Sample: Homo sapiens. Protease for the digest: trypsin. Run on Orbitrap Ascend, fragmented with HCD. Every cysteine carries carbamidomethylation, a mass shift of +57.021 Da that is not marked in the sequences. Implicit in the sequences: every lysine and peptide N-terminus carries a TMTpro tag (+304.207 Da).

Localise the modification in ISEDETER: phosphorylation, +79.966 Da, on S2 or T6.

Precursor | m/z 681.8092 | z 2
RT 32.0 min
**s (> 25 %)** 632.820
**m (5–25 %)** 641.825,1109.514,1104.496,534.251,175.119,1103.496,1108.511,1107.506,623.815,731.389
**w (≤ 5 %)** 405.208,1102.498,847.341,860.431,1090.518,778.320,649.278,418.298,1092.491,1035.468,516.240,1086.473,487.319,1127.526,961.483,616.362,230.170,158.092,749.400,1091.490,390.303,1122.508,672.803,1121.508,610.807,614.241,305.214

S2 is the site: IS(ph)EDETER. A fit to y3 at 405.208, y4 at 534.251 and y6 at 778.320 is obtained with S2 and not with T6.

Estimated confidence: near certain, 99%
Identified fragments: y1 = 175.119; y3 = 405.208; y4 = 534.251; y5 = 649.278; y6 = 778.320; b1 = 418.298; y1-NH3 = 158.092; y4-H2O = 516.240; y7-H3PO4 = 847.341; b2-H3PO4 = 487.319; b3-H3PO4 = 616.362; b4-H3PO4 = 731.389; b5-H3PO4 = 860.431; b6-H3PO4 = 961.483; b7-H3PO4 = 1090.518; a1 = 390.303; precursor-H3PO4 2+ = 632.820; precursor-H2O 2+ = 672.803; intact tag = 305.214